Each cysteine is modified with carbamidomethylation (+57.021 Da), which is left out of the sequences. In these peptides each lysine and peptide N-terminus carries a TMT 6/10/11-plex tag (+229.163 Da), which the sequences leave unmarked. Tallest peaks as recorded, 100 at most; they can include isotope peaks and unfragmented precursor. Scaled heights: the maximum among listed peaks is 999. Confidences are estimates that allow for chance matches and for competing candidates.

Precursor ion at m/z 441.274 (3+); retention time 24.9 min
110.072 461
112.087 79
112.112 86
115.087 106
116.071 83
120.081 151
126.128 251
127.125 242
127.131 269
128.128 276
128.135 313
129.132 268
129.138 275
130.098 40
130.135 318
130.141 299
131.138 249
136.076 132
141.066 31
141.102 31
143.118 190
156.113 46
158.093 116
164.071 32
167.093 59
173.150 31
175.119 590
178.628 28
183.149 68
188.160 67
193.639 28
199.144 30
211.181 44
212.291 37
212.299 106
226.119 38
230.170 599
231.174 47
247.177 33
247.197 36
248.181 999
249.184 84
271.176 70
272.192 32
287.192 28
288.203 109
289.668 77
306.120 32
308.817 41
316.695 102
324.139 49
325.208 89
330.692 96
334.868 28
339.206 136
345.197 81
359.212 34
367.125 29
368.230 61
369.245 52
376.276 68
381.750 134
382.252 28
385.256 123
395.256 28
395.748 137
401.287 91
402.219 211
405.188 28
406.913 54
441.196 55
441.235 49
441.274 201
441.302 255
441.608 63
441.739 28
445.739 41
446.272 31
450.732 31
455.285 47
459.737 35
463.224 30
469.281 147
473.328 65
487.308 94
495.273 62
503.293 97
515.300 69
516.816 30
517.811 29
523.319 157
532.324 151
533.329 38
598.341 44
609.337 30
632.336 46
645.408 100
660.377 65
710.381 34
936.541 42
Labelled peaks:
H immonium	110.072
R-NH3 immonium	112.087
F immonium	120.081
reporter	126.128
reporter	127.125
reporter	127.131
reporter	128.128
reporter	128.135
reporter	129.132
reporter	129.138
reporter	130.135
reporter	130.141
reporter	131.138
y1-NH3	158.093
y1	175.119
b1++	193.639
cleaved tag	230.170
cleaved tag M+1	231.174
y2-NH3	271.176
y2	288.203
b4-NH3++	330.692
b4++	339.206
y3-NH3	368.230
y3	385.256
b5++	395.748
prec+++	441.274
prec+++ M+1	441.608
b6++	469.281
internal HIFP	495.273
y4-NH3	515.300
b7++	517.811
b3-NH3	523.319
y4	532.324
y4 M+1	533.329
y5	645.408
b4-NH3	660.377
y8	936.541
Ranking:
- RPGHIFPLR	99%
Molecular formula: C59[13C]4H101N18[15N]O12 | Theoretical neutral mass: 1320.7982 Da | Intensity explained: 58% | Precursor neutral mass: 1320.800 Da

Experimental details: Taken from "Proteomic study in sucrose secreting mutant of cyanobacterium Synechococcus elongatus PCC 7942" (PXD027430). Sample species: Synechococcus elongatus PCC 7942 = FACHB-805. Conditions of this sample: strain: PCC 7942. Digestion was done with trypsin. The data come from Q Exactive HF.